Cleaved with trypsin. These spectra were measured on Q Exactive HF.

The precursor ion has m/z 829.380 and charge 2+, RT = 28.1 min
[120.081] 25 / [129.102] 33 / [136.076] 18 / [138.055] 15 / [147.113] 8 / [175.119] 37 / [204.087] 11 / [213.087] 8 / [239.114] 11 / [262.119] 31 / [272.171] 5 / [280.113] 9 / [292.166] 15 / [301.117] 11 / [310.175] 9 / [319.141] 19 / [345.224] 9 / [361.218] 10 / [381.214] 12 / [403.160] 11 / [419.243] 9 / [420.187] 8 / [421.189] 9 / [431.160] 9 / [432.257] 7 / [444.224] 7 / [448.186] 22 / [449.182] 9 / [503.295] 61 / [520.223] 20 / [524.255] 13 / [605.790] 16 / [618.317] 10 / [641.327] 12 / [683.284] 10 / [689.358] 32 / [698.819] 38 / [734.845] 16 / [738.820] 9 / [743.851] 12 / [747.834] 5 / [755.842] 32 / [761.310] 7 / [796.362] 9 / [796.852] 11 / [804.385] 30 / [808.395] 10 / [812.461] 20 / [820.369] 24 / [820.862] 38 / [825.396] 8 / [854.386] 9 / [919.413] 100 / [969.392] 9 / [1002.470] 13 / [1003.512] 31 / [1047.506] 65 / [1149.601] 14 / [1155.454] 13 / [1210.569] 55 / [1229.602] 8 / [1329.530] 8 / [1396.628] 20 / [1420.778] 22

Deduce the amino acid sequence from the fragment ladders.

From precursor m/z 829.380 and charge 2+, the neutral mass comes to 1656.745 Da.

For the y series, read from the C-terminus and start from water plus a proton (19.018):
y1 175.119: +156.101 = R
y(n) 361.218: +186.099 = tentatively W, or S + V, order unknown
y(n) 432.257: +71.039 = A
y(n) 503.295: +71.038 = A
y(n) 618.317: +115.022 = D
y(n) 689.358: +71.041 = A
y(n) 804.385: +115.027 = D
y(n) 919.413: +115.028 = D
y(n) 1047.506: +128.093 = K
y(n) 1210.569: +163.063 = Y
y(n) 1396.628: +186.059 = tentatively A + D, or E + G, order unknown
Delta (MH+ - last y): 261.12 = tentatively F + N, order unknown

b ladder (N-terminus first), start = proton (1.007):
b2 262.119: +261.112 = tentatively F + N, order unknown
b3 319.141: +57.022 = G
b4 448.186: +129.045 = E
b(n) 969.392: +521.206 = an unassigned stretch
b(n) 1155.454: +186.062 = tentatively W, or A + D, or E + G, order unknown

Partial sequence: [261.112 Da]GEYKDDADAA[186.099 Da]R.

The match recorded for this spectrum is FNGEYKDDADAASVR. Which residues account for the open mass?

261.112: FN, 261.111 by calculation
186.099: SV, 186.100 by calculation
Total: 1656.738 Da calculated, 1656.745 Da from the precursor.

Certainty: 99%
Peak identities: 919.41: y9 | 1047.51: y10 | 503.30: y5 | 1210.57: y11 | 698.82: y13^2 | 820.86: parent-NH3^2 | 175.12: y1 | 689.36: y7 | 755.84: y14^2 | 262.12: b2 | 804.39: y8 | 120.08: imm(F) | 820.37: parent-H2O^2 | 448.19: b4 | 1396.63: y13 | 319.14: b3 | 136.08: imm(Y) | 605.79: y11^2 | 292.17: int(YK) | 524.26: y10^2 | 1155.45: b10 | 301.12: int(NGE) | 618.32: y6 | 361.22: y3 | 969.39: b8 | 431.16: b4-NH3 | 420.19: a4 | 432.26: y4